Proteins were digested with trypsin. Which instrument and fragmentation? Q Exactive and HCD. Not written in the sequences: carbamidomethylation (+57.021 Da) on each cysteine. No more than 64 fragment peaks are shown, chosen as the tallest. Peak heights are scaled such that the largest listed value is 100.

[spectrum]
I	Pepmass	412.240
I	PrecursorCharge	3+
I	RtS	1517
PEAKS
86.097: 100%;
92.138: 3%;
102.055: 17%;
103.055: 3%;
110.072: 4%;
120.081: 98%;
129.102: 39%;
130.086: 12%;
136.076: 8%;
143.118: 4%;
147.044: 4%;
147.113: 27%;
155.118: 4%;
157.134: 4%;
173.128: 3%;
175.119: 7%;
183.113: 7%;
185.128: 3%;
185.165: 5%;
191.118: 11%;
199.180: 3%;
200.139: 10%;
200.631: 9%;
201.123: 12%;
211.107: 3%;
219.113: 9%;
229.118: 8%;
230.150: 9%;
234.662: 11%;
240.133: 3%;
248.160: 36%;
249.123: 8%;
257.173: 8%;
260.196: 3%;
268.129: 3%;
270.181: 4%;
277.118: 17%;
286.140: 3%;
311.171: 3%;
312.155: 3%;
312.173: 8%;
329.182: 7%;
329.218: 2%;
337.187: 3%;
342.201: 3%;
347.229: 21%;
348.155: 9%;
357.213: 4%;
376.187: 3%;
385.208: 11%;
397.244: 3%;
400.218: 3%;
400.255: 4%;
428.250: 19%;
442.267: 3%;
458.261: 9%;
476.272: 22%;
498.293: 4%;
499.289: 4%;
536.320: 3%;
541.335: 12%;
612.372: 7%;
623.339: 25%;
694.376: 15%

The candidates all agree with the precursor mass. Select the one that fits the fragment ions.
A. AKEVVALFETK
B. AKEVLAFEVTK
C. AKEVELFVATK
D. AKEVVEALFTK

Candidate B. Series b and y, matched ions: 5 for A, 12 for B, 5 for C and 5 for D.

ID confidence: confident, 99%
Ions assigned:
ion	m/z
immonium L/I	86.097
immonium E	102.055
immonium F	120.081
y1-18	129.102
y1-17	130.086
y1	147.113
int(LA-28)	157.134
int(VT-28)	173.128
b2-17	183.113
int(LA)	185.128
int(AF-28)	191.118
b2	200.139
int(VT)	201.123
int(EV-18)	211.107
int(AF)	219.113
int(EV)	229.118
y2-18	230.150
y2	248.160
int(FE-28)	249.123
int(FE)	277.118
b3-18	311.171
b3-17	312.155
y5^2	312.173
b3	329.182
y3-18	329.218
int(EVL)	342.201
y3	347.229
int(AFE)	348.155
int(KEV)	357.213
int(FEV)	376.187
a4	400.255
b4	428.250
y4-18	458.261
y4	476.272
b5	541.335
b6	612.372
y5	623.339
y6	694.376